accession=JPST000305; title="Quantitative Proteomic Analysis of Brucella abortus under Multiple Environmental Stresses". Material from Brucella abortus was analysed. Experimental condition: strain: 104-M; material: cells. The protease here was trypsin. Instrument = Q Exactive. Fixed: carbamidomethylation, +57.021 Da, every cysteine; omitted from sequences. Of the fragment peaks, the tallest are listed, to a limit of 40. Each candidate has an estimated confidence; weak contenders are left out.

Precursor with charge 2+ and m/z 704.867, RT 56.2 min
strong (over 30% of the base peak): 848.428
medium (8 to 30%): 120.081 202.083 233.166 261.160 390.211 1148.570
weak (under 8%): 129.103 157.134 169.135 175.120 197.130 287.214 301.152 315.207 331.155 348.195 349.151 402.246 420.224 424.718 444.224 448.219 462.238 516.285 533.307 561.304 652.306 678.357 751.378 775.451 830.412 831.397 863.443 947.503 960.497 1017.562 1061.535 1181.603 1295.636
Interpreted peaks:
175.120  y1 +R
390.211  y4 +TGG
652.306  y6 +FD
751.378  y7 +V
848.428  y8 +P
424.718  y8^2+
947.503  y9 +V
1061.535  y10 +N
1148.570  y11 +S
1295.636  y12 +F
261.160  b2 +IF
348.195  b3 +S
462.238  b4 +N
561.304  b5 +V
830.412  y8-18
831.397  y8-17
444.224  b4-18
233.166  a2
533.307  a5
169.135  internal-VP-28
197.130  internal-VP
202.083  internal-SN
301.152  internal-SNV
349.151  internal-FSN
448.219  internal-FSNV
120.081  imm F
Matches:
* IFSNVPVFDTGGR, 99%
Modifications: none; Molecular formula: C64H97N17O19; Theoretical neutral mass: 1407.7147 Da; Intensity explained: 86%; Bonds covered: 9 of 12; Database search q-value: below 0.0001; From protein: Hypothetical sulfate ABC transporter, sulfate-binding protein (BruAb1_1330, Q57CH1); Position in protein: 185-197; Order not fixed by the main ion series: F8-D9, T10-G12